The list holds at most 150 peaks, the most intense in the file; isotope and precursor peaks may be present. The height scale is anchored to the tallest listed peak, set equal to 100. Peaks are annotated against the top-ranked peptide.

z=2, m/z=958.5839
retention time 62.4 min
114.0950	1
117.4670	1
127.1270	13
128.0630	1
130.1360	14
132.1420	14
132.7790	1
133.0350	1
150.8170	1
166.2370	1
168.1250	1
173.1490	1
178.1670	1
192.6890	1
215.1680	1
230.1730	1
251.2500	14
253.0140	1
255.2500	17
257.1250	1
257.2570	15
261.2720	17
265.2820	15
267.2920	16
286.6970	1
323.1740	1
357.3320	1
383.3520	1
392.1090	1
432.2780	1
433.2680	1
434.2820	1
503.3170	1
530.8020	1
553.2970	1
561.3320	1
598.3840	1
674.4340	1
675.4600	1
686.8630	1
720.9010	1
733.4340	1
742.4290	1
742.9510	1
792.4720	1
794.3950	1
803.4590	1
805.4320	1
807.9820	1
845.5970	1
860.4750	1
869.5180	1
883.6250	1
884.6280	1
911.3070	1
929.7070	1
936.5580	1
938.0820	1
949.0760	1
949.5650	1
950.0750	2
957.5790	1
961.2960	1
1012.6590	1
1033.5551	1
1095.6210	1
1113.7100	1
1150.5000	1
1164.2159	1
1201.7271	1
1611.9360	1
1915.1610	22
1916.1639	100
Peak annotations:
m/z 883.6250: y_2
m/z 1012.6590: y_3
m/z 1113.7100: y_4
m/z 433.2680: b_1
m/z 561.3320: b_2
m/z 803.4590: b_4
m/z 1033.5551: b_6
m/z 733.4340: b_7²⁺
m/z 949.5650: p-H2O²⁺
m/z 950.0750: p-NH3²⁺
m/z 1916.1639: p
m/z 127.1270: reporter
m/z 130.1360: reporter
m/z 132.1420: reporter
m/z 884.6280: y_2 13C
Interpretation: [+304.2071]-QQLETEK[+304.2071]K[+304.2071] (confidence 60%); else other (confidence 40%)
Neutral mass: 1915.153 Da

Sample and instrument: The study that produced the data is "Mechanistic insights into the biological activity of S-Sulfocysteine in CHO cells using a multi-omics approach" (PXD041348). The sample was sourced from Cricetulus griseus. Conditions of this sample: run type: fraction series; strain: CHO-K1 GS; material: cells; extract: tryptic peptides, high pH reversed-phase fraction; fraction: fraction 3. Protease: trypsin. MS/MS acquired on timsTOF Pro.